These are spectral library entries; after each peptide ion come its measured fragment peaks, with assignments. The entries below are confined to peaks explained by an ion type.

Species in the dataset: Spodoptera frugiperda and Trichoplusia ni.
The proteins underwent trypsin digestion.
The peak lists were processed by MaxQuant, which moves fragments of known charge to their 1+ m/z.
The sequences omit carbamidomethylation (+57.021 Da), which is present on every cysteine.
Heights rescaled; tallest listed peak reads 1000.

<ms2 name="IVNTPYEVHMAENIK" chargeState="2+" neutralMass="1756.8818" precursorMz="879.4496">
<ions>
  <p MZ="185.165" intensity="273" label="a2"/>
  <p MZ="213.159" intensity="215" label="b2"/>
  <p MZ="216.098" intensity="85" label="int. NT"/>
  <p MZ="327.204" intensity="110" label="b3"/>
  <p MZ="665.830" intensity="264" label="y11(2+)"/>
  <p MZ="705.358" intensity="102" label="y6"/>
  <p MZ="716.357" intensity="99" label="y12(2+)"/>
  <p MZ="842.412" intensity="239" label="y7"/>
  <p MZ="941.492" intensity="126" label="y8"/>
  <p MZ="1070.531" intensity="69" label="y9"/>
  <p MZ="1233.613" intensity="91" label="y10"/>
  <p MZ="1330.641" intensity="1000" label="y11"/>
</ions>
</ms2>
Confidence: 99%

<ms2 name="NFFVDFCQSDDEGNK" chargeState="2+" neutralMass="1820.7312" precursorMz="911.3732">
<ions>
  <p MZ="120.081" intensity="666" label="imm. F"/>
  <p MZ="129.103" intensity="42" label="y1-H2O"/>
  <p MZ="234.124" intensity="829" label="a2"/>
  <p MZ="262.119" intensity="515" label="b2"/>
  <p MZ="318.177" intensity="153" label="y3"/>
  <p MZ="362.173" intensity="156" label="int. FVD"/>
  <p MZ="391.177" intensity="56" label="b3-H2O"/>
  <p MZ="392.161" intensity="136" label="b3-NH3"/>
  <p MZ="409.186" intensity="773" label="b3"/>
  <p MZ="429.212" intensity="48" label="y4-H2O"/>
  <p MZ="447.221" intensity="162" label="y4"/>
  <p MZ="562.244" intensity="195" label="y5"/>
  <p MZ="677.275" intensity="122" label="y6"/>
  <p MZ="764.307" intensity="238" label="y7"/>
  <p MZ="875.336" intensity="141" label="y8-NH3"/>
  <p MZ="892.371" intensity="181" label="y8"/>
  <p MZ="1035.366" intensity="49" label="y9-NH3"/>
  <p MZ="1052.398" intensity="465" label="y9"/>
  <p MZ="1199.466" intensity="490" label="y10"/>
  <p MZ="1296.473" intensity="47" label="y11-H2O"/>
  <p MZ="1314.497" intensity="1000" label="y11"/>
  <p MZ="1413.561" intensity="492" label="y12"/>
  <p MZ="1560.630" intensity="200" label="y13"/>
</ions>
</ms2>
Confidence: 99%

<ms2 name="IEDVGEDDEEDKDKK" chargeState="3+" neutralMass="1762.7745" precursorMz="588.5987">
<ions>
  <p MZ="129.102" intensity="314" label="y1-H2O"/>
  <p MZ="130.086" intensity="89" label="y1-NH3"/>
  <p MZ="147.113" intensity="242" label="y1"/>
  <p MZ="187.108" intensity="340" label="y3-NH3(2+)"/>
  <p MZ="215.102" intensity="71" label="int. DV"/>
  <p MZ="215.139" intensity="517" label="a2"/>
  <p MZ="243.134" intensity="369" label="b2"/>
  <p MZ="275.208" intensity="276" label="y2"/>
  <p MZ="358.159" intensity="149" label="b3"/>
  <p MZ="645.270" intensity="101" label="y11-H2O(2+)"/>
  <p MZ="703.820" intensity="277" label="y12(2+)"/>
  <p MZ="825.855" intensity="323" label="y14(2+)"/>
  <p MZ="1121.484" intensity="93" label="y9"/>
  <p MZ="1307.567" intensity="661" label="y11"/>
  <p MZ="1521.658" intensity="1000" label="y13"/>
</ions>
</ms2>
Confidence: 95%

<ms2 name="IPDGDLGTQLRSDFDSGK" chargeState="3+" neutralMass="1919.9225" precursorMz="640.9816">
<ions>
  <p MZ="129.102" intensity="41" label="y1-H2O"/>
  <p MZ="147.113" intensity="39" label="y1"/>
  <p MZ="183.149" intensity="23" label="a2"/>
  <p MZ="185.092" intensity="41" label="int. PD-CO"/>
  <p MZ="204.135" intensity="42" label="y2"/>
  <p MZ="211.145" intensity="19" label="b2"/>
  <p MZ="213.087" intensity="66" label="int. PD"/>
  <p MZ="291.167" intensity="119" label="y3"/>
  <p MZ="385.136" intensity="56" label="int. PDGD"/>
  <p MZ="553.261" intensity="37" label="y5"/>
  <p MZ="846.899" intensity="17" label="y16-H2O(2+)"/>
  <p MZ="847.394" intensity="37" label="y16-NH3(2+)"/>
  <p MZ="1310.634" intensity="125" label="y12"/>
  <p MZ="1595.765" intensity="325" label="y15"/>
  <p MZ="1710.792" intensity="579" label="y16"/>
  <p MZ="1807.847" intensity="1000" label="y17"/>
</ions>
</ms2>
Confidence: 99%